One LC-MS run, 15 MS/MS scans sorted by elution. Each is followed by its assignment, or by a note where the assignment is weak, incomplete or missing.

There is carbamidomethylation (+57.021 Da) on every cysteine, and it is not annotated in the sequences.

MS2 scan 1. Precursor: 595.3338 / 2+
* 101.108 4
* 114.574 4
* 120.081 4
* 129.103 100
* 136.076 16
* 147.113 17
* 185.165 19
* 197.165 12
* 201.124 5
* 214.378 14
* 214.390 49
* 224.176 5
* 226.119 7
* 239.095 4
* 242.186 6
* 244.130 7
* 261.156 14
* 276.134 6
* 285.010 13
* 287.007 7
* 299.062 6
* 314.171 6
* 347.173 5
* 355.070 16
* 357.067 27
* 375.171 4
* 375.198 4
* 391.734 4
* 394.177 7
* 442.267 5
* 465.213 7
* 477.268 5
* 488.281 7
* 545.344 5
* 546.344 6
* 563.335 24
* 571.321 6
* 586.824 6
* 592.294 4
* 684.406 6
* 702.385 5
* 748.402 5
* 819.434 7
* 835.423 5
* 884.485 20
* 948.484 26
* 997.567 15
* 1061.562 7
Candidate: KIQ[Deamidated]AQLTMQK
Confidence: very high
Modifications: deamidation on Q3; Chemical formula: C51H92N14O16S; Mass error: -0.5 ppm; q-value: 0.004; Precursor neutral mass: 1188.653 Da
Fragment ions: {"y1-H2O": 129.10, "y8": 948.48, "y1": 147.11, "y9": 1061.56, "y7": 819.43, "b2": 242.19, "p-NH3²⁺": 586.82, "y6": 748.40, "b2-H2O": 224.18, "b4": 442.27, "a1": 101.11}

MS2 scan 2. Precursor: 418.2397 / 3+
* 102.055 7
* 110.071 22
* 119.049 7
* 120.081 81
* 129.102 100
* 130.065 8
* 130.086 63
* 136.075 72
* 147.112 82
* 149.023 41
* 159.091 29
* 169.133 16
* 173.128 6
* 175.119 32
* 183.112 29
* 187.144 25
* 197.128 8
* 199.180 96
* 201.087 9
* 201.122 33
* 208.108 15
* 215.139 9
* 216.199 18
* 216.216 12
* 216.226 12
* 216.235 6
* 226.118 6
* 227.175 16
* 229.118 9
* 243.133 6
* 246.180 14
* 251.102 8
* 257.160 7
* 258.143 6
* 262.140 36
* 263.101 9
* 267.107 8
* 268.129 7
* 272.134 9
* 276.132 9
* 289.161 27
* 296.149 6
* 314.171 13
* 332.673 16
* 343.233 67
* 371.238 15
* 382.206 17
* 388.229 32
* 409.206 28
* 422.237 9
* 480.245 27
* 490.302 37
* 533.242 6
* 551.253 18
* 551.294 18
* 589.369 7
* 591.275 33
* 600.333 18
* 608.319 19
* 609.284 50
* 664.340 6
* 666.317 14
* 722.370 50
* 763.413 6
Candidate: [Acetyl]-NKEHLVFPVK
Confidence: moderate
Precursor neutral mass: 1251.697 Da
Fragment ions: {"y1-H2O": 129.10, "y1": 147.11, "Imm-F": 120.08, "y3": 343.23, "y1-NH3": 130.09, "y4": 490.30, "Imm-H": 110.07, "b4": 551.25, "b6²⁺": 382.21, "b5²⁺": 332.67, "y2": 246.18, "b4²⁺": 276.13, "Imm-E": 102.06, "y5": 589.37, "b2-NH3": 268.13, "a2": 257.16, "b4-H2O": 533.24, "b6": 763.41, "b5": 664.34}

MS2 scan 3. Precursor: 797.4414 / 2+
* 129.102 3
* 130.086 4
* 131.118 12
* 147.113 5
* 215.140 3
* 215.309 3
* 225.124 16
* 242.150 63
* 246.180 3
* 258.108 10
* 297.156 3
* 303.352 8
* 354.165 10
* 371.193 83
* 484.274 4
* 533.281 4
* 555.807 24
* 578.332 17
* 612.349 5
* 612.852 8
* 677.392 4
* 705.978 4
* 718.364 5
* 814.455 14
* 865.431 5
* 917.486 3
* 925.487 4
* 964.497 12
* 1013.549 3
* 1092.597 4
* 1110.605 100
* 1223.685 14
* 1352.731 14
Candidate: unassigned
Precursor neutral mass: 1592.868 Da

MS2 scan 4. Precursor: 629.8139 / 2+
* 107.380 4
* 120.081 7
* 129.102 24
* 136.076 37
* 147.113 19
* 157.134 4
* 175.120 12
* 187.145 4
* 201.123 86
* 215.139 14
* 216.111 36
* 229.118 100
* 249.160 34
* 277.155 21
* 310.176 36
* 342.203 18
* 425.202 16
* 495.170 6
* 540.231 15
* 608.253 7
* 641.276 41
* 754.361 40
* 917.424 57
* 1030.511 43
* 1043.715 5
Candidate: no reliable match
Precursor neutral mass: 1257.613 Da

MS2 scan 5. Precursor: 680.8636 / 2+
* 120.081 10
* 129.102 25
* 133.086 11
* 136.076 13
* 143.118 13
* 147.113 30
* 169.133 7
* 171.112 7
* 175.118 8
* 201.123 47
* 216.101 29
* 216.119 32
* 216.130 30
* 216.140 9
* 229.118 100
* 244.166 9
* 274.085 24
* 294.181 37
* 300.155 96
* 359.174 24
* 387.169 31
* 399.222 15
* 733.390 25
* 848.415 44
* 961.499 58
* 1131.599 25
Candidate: VEAVIDGMVEAVK at M+1
Confidence: very high
Modifications: none; Chemical formula: C59H102N14O20S; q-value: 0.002; Precursor neutral mass: 1359.713 Da (M+1 peak)
Fragment ions: {"b2": 229.12, "b3": 300.16, "y9": 961.50, "a2": 201.12, "y8": 848.42, "y1": 147.11, "y7": 733.39, "y1-H2O": 129.10, "y11": 1131.60, "b4": 399.22, "int. AV-CO": 143.12, "int. AV": 171.11}

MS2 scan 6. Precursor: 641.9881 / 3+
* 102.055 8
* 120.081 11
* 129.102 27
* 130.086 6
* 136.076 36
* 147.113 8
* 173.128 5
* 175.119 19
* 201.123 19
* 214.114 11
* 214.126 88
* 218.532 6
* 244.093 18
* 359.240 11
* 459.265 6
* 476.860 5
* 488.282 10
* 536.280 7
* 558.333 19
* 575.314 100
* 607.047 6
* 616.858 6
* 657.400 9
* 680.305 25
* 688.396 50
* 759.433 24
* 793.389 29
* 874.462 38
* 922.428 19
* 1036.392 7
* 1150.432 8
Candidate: KMYAADIEQDAISE[Methyl]AVR
Confidence: low
Precursor neutral mass: 1922.942 Da
Fragment ions: {"y5": 575.31, "y6": 688.40, "y8": 874.46, "Imm-Y": 136.08, "b7": 793.39, "b6": 680.31, "y7": 759.43, "y1": 175.12, "b8": 922.43, "int. IS": 201.12, "int. QD": 244.09, "y4": 488.28, "Imm-E": 102.06, "int. IS-CO": 173.13}

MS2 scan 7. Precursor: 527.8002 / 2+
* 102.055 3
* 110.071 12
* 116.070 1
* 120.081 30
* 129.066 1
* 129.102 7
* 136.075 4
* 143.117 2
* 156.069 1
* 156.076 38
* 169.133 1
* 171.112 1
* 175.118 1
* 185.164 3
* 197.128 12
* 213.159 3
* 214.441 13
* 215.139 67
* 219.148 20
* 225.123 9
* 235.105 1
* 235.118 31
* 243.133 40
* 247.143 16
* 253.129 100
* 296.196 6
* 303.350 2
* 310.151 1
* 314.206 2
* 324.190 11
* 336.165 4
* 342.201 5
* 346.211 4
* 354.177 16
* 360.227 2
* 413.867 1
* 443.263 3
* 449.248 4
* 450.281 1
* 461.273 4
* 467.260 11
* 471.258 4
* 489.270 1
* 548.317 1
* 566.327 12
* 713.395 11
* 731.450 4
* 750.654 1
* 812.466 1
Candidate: ELVFVITPH
Confidence: very high
Modifications: none; Chemical formula: C51H79N11O13; Mass error: -0.0 ppm; Precursor neutral mass: 1053.586 Da
Fragment ions: {"y2": 253.13, "a2": 215.14, "b2": 243.13, "y1": 156.08, "y2-H2O": 235.12, "Imm-F": 120.08, "int. VF-CO": 219.15, "y3": 354.18, "int. VF": 247.14, "y5": 566.33, "Imm-H": 110.07, "y4": 467.26, "y6": 713.40, "b3-H2O": 324.19, "b2-H2O": 225.12, "b3": 342.20, "int. VFV": 346.21, "y4-H2O": 449.25, "y3-H2O": 336.17, "b4-H2O": 471.26, "a4": 461.27, "int. LV-CO": 185.16, "a1": 102.06, "int. LV": 213.16, "a3": 314.21, "int. LVF": 360.23, "y5-H2O": 548.32, "y7": 812.47, "b4": 489.27}

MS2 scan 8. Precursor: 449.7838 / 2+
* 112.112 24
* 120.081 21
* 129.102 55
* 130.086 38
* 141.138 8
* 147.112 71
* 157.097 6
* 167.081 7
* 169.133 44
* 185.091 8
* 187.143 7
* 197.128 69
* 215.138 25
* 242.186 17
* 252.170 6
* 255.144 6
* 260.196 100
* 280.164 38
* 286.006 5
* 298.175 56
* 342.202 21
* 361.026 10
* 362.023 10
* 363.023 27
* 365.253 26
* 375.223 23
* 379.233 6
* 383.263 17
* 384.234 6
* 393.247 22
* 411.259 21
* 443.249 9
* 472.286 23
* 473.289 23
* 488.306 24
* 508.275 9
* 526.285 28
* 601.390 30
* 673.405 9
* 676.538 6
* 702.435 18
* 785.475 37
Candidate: [Delta:H(2)C(2)]-IGTLLDIK
Confidence: moderate
Precursor neutral mass: 897.553 Da
Fragment ions: {"y2": 260.20, "y1": 147.11, "b2": 197.13, "b3": 298.18, "y1-H2O": 129.10, "a2": 169.13, "b3-H2O": 280.16, "y1-NH3": 130.09, "y5": 601.39, "int. TL": 215.14, "y4": 488.31, "a1": 112.11, "y3": 375.22, "b4-H2O": 393.25, "b4": 411.26, "int. LLD": 342.20, "y6": 702.44, "a4": 383.26, "y2-H2O": 242.19, "int. TLLD": 443.25, "int. TL-CO": 187.14}

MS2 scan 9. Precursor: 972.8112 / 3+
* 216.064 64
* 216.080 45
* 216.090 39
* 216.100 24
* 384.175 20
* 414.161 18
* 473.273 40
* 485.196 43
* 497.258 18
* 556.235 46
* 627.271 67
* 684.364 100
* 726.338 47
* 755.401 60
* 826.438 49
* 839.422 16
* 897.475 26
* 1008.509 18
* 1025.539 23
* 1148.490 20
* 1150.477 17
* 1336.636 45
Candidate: [Acetyl]-AANDAAAVISVGTCSSFGGIQAAAPNPTGAK
Confidence: low
Precursor neutral mass: 2915.412 Da
Fragment ions: {"y7": 684.36, "b7": 627.27, "y8": 755.40, "y9": 826.44, "b8": 726.34, "b6": 556.24, "b5": 485.20, "y5": 473.27, "y10": 897.48, "b4": 414.16, "b9": 839.42}

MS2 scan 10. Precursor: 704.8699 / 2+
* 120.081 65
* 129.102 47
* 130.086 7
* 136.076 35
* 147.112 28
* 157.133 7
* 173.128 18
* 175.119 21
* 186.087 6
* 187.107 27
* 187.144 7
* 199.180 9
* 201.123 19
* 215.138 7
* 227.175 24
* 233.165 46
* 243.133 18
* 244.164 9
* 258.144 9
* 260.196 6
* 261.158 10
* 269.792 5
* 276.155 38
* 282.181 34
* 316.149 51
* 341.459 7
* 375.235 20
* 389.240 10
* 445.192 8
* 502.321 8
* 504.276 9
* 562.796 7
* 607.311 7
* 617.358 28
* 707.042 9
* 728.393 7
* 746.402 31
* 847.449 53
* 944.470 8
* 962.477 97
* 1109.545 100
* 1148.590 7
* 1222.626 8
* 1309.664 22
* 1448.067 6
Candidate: VSLFDTEVE[Methyl]SIR
Confidence: low
Other candidates: VSLFDTE[Methyl]VESIR (very low)
Positional isomers that this scan does not fully resolve.
Precursor neutral mass: 1407.725 Da
Fragment ions under the best match: {"y9": 1109.55, "y8": 962.48, "Imm-F": 120.08, "y7": 847.45, "int. LF-CO": 233.17, "b3-H2O": 282.18, "y6": 746.40, "y5": 617.36, "b2": 187.11, "y11": 1309.66, "y1": 175.12, "y3": 375.24, "int. SL": 201.12, "int. SL-CO": 173.13, "int. VE[Methyl]": 243.13, "int. LF": 261.16, "y10": 1222.63, "int. DTEV": 445.19, "y8-H2O": 944.47, "y6-H2O": 728.39, "int. VE[Methyl]-CO": 215.14}

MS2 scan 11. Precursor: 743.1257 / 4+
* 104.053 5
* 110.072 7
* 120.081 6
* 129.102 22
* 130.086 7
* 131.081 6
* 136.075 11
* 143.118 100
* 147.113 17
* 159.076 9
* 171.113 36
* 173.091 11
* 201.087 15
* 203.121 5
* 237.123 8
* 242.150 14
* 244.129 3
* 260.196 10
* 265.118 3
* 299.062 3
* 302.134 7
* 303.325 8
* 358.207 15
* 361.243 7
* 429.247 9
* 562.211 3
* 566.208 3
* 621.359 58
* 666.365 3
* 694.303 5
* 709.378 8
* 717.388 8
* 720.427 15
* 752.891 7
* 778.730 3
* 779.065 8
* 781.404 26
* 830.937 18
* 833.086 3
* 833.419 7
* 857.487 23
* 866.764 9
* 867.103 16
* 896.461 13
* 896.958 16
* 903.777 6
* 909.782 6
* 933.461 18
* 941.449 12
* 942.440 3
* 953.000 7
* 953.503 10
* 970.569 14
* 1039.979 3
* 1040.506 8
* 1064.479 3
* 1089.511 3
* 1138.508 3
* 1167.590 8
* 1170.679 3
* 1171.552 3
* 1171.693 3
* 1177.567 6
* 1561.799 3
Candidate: GIAETYDADKIMVGSSCSLLHVPYTLK at M+1
Confidence: very high
Modifications: only the fixed ones; Chemical formula: C131H210N32O42S2; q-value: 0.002; Precursor neutral mass: 2968.474 Da (M+1 peak)
Fragment ions: {"a2": 143.12, "y5": 621.36, "b2": 171.11, "y14²⁺": 781.40, "y7": 857.49, "y1-H2O": 129.10, "y15²⁺": 830.94, "y25³⁺": 933.46, "y1": 147.11, "y23³⁺ iso1": 867.10, "y16²⁺ iso1": 896.96, "y6": 720.43, "int. AE": 201.09, "y8": 970.57, "b3": 242.15, "y16²⁺": 896.46, "int. AE-CO": 173.09, "Imm-Y": 136.08, "y2": 260.20, "y17²⁺ iso1": 953.50, "y7²⁺": 429.25, "y23³⁺": 866.76, "y21³⁺ iso1": 779.07, "y21²⁺": 1167.59, "y12²⁺": 709.38, "int. TY-CO": 237.12, "Imm-H": 110.07, "int. AET": 302.13, "y17²⁺": 953.00, "y22³⁺ iso1": 833.42, "y3": 361.24, "y1-NH3": 130.09, "y13²⁺": 752.89, "b11": 1177.57, "y24³⁺": 909.78, "Imm-M": 104.05, "y14": 1561.80, "int. TY": 265.12, "int. DK": 244.13, "y22³⁺": 833.09, "y10": 1170.68, "b10": 1064.48, "y21³⁺": 778.73}

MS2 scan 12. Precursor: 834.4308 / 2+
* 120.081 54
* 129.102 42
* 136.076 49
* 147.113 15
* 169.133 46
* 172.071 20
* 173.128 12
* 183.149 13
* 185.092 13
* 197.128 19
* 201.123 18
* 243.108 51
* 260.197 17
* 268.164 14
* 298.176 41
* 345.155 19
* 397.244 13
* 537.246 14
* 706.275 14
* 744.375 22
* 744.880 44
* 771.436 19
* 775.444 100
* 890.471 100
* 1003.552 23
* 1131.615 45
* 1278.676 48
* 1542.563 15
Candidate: GNAFFQIDGPSVVFR[Methyl]
Confidence: moderate
Precursor neutral mass: 1666.847 Da
Fragment ions: {"y7": 775.44, "y8": 890.47, "Imm-F": 120.08, "b3": 243.11, "y11": 1278.68, "y10": 1131.62, "y9": 1003.55, "b2": 172.07, "b5": 537.25, "int. PS": 185.09}

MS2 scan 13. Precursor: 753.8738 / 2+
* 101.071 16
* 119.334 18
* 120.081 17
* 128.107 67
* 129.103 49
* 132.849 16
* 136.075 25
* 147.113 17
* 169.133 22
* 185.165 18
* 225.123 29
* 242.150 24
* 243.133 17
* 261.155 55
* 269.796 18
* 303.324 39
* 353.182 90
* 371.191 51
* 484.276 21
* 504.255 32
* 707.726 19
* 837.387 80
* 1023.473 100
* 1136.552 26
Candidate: [Acetyl]-LSQLWGFEGWNK
Confidence: high
Modifications: acetylation on the N-terminus; Chemical formula: C72H99N17O19; Mass error: +1.8 ppm; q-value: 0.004; Precursor neutral mass: 1505.733 Da
Fragment ions: {"y8": 1023.47, "b3-H2O": 353.18, "y7": 837.39, "a1": 128.11, "y2": 261.16, "b3": 371.19, "y1-H2O": 129.10, "y4": 504.26, "b2-H2O": 225.12, "y9": 1136.55, "int. QL": 242.15, "b4": 484.28, "Imm-F": 120.08, "y1": 147.11, "b2": 243.13, "Imm-Q": 101.07}

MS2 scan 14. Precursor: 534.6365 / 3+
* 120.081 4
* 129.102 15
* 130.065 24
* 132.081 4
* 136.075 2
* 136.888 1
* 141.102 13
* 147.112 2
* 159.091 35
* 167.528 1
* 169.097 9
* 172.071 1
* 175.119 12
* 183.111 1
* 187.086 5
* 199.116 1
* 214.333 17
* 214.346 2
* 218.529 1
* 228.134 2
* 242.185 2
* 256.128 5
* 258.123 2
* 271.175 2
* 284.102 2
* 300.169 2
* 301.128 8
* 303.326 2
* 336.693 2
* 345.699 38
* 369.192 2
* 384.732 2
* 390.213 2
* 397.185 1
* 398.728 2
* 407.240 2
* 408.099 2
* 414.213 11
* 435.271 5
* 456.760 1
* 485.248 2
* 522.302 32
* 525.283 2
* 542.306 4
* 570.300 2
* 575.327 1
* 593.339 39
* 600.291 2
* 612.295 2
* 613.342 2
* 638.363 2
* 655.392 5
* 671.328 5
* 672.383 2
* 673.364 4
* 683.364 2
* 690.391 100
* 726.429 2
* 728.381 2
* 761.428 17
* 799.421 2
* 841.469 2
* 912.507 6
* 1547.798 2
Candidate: not identified
Precursor neutral mass: 1600.888 Da

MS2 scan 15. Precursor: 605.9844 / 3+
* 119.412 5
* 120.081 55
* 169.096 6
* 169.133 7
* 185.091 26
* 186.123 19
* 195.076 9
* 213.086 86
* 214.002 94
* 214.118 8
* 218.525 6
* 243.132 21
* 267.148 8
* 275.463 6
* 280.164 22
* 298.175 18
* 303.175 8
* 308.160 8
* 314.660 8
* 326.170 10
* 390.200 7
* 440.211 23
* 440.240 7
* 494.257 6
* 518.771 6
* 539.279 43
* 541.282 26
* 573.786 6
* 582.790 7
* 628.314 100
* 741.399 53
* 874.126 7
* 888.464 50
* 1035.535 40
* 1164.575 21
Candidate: [Delta:H(2)C(2)]-EGLNVLEFFISTHGAR
Confidence: high
Modifications: an acetaldehyde adduct on the N-terminus; Mass error: -0.1 ppm; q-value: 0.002; Precursor neutral mass: 1814.931 Da
Fragment ions: {"y6": 628.31, "b2": 213.09, "Imm-F": 120.08, "y7": 741.40, "y8": 888.46, "b5": 539.28, "y9": 1035.54, "y5": 541.28, "a2": 185.09, "b4": 440.21, "int. LE": 243.13, "y10": 1164.58, "int. NV-CO": 186.12, "a3": 298.18, "b3": 326.17, "b2-H2O": 195.08, "y3": 303.18, "b3-H2O": 308.16, "y6²⁺": 314.66, "int. NV": 214.12, "y4": 440.24, "int. LEF": 390.20, "y10²⁺": 582.79, "y10-H2O²⁺": 573.79}

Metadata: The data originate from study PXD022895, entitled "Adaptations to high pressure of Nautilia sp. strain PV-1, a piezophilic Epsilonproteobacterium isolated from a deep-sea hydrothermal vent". The analysed material came from Nautilia sp. PV-1. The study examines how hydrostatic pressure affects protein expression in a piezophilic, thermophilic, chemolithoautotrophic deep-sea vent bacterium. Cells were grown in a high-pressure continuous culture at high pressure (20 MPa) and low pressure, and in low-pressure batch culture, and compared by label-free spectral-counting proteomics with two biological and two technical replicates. Recorded for this sample: strain: PV-1; material: cells; genome: NZ_CP026530. Digestion was done with trypsin. Instrument = Q Exactive HF.